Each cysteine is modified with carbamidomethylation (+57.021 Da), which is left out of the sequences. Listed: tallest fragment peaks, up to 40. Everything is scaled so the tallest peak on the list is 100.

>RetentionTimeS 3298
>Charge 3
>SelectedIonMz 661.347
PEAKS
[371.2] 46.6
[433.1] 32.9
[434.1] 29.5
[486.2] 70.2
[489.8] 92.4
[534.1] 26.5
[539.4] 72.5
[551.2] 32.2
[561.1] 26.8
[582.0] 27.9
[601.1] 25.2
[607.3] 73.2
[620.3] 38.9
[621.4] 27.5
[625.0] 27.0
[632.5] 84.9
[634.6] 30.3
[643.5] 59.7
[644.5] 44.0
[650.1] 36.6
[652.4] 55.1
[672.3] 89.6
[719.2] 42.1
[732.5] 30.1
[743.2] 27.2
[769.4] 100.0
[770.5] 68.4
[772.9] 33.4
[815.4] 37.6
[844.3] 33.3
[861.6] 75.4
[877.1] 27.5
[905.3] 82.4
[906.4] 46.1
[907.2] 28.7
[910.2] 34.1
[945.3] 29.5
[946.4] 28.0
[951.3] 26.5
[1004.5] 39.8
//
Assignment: YPALPGHEIVGEVTEVGSK
Estimated confidence: 99%
Formula: C89H140N22O29
Calculated mass: 1981.0157 Da
Share of listed intensity explained: 42%
Bond coverage: 9 of 18
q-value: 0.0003
Precursor neutral mass: 1981.019 Da
Matched peaks: y6 at 620.3; y7 at 719.2; y9 at 905.3; y10 at 1004.5; y15(2+) at 769.4; y17(2+) at 861.6; y18(2+) at 910.2; b8(2+) at 433.1; b9(2+) at 489.8; b10(2+) at 539.4; b12(2+) at 632.5; b14(2+) at 732.5; y9 isotope at 906.4

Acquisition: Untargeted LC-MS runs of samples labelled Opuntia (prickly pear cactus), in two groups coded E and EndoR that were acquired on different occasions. The proteins had been digested by trypsin. Fragmentation technique: CID. Low-resolution MS/MS; allow 0.5 m/z on fragment masses.